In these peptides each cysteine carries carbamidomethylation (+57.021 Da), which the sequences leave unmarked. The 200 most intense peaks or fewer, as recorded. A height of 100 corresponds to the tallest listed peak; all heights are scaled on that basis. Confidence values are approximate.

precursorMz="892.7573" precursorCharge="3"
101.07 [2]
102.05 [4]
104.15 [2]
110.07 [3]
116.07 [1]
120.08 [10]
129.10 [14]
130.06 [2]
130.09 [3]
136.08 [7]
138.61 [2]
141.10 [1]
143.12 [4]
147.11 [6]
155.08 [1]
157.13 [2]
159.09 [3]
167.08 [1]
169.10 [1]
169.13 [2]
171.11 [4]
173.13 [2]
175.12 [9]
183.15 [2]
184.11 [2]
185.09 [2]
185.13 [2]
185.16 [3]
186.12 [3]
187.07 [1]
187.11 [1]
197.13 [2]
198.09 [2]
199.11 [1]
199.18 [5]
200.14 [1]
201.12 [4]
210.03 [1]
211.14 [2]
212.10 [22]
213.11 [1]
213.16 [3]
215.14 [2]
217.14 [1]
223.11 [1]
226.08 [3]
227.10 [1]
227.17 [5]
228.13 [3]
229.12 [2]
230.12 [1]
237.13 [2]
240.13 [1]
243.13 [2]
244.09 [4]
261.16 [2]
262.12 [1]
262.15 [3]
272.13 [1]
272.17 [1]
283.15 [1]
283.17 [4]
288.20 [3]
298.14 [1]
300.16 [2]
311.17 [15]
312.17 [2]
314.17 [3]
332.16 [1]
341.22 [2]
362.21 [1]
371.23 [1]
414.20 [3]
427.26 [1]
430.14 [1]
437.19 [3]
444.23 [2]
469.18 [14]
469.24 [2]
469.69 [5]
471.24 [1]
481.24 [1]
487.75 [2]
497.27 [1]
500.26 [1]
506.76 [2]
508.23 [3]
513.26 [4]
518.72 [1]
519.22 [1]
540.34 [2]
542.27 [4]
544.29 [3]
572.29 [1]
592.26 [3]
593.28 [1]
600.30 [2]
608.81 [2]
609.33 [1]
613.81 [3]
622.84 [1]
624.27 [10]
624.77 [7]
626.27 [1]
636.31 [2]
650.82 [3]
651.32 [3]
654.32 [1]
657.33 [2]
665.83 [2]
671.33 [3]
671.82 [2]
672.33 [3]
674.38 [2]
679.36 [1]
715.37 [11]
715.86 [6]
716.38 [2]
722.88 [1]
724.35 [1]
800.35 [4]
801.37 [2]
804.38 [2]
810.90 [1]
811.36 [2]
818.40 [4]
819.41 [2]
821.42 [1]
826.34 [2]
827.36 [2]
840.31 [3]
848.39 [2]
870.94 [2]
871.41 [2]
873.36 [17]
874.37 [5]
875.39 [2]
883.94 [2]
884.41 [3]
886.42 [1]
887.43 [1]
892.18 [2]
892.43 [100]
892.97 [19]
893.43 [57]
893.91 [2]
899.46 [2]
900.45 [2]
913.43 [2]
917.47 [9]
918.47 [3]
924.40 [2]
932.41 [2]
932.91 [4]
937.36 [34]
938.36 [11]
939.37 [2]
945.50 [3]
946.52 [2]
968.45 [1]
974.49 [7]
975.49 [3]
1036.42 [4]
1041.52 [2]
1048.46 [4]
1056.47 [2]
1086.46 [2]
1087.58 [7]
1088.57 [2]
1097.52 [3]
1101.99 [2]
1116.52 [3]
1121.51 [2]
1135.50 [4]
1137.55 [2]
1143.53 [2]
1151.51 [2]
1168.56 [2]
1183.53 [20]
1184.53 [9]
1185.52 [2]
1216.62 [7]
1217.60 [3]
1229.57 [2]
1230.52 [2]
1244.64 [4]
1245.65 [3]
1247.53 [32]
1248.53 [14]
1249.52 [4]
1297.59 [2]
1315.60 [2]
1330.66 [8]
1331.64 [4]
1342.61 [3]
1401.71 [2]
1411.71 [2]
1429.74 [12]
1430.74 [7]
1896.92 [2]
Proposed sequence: KLENGEFVGLENVPNVPGCDWM[Oxidation]R, 99%
Mods: oxidation on M22 | Calculated monoisotopic mass: 2675.2472 Da | Bonds covered: 14 of 22 | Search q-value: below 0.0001 | Taxon: Marchantia polymorpha | Neutral mass: 2675.250 Da
What each peak is: 102.05 [immonium E] | 120.08 [immonium F] | 143.12 [int(GL-CO)] | 155.08 [int(PG)] | 159.09 [immonium W] | 169.13 [int(VP-CO)] | 171.11 [int(GL)] | 175.12 [y1] | 184.11 [int(PN-CO)] | 187.07 [int(GE)] | 197.13 [int(VP)] | 212.10 [int(PN)] | 213.11 [int(PN) isotope] | 215.14 [int(LE-CO)] | 226.08 [int(EN-H2O)] | 243.13 [int(LE)] | 244.09 [int(EN)] | 300.16 [int(GLE)] | 311.17 [int(NVP)] | 312.17 [int(NVP) isotope] | 371.23 [b3] | 414.20 [int(LENG)] | 430.14 [int(PGCD)] | 437.19 [y7-CH4SO²⁺] | 444.23 [y3-CH4SO] | 469.18 [y7²⁺] | 469.69 [y7²⁺ isotope] | 487.75 [b9²⁺] | 508.23 [y3] | 518.72 [y8²⁺] | 519.22 [y8²⁺ isotope] | 544.29 [b10²⁺] | 592.26 [y10-CH4SO²⁺] | 600.30 [b11-NH3²⁺] | 608.81 [b11²⁺] | 624.27 [y10²⁺] | 624.77 [y10²⁺ isotope] | 654.32 [b6-NH3] | 657.33 [b12-NH3²⁺] | 665.83 [b12²⁺] | 671.33 [b6] | 672.33 [b6 isotope] | 715.37 [b13²⁺] | 715.86 [b13²⁺ isotope] | 801.37 [b7-NH3] | 818.40 [b7] | 840.31 [y6] | 873.36 [y7-CH4SO] | 874.37 [y7-CH4SO isotope] | 899.46 [b8-H2O] | 900.45 [b8-NH3] | 917.47 [b8] | 918.47 [b8 isotope] | 937.36 [y7] | 938.36 [y7 isotope] | 939.37 [y7 2nd isotope] | 974.49 [b9] | 975.49 [b9 isotope] | 1036.42 [y8] | 1087.58 [b10] | 1183.53 [y10-CH4SO] | 1184.53 [y10-CH4SO isotope] | 1216.62 [b11] | 1247.53 [y10] | 1248.53 [y10 isotope] | 1330.66 [b12] | 1411.71 [b13-H2O] | 1429.74 [b13] | 1430.74 [b13 isotope]

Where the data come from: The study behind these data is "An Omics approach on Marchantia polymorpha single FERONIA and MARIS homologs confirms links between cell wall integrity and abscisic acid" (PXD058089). The analysed material came from Marchantia polymorpha. Sample conditions: run type: fraction series; material: thallus with rhizoids; pooled conditions: Tak-1, Tak-2, Mpfer-1, Mpmri-1; extract: strong cation exchange fractionation; fraction: SCX fraction 8. For digestion, trypsin was used. Spectra from Q Exactive Plus, fragmentation method HCD.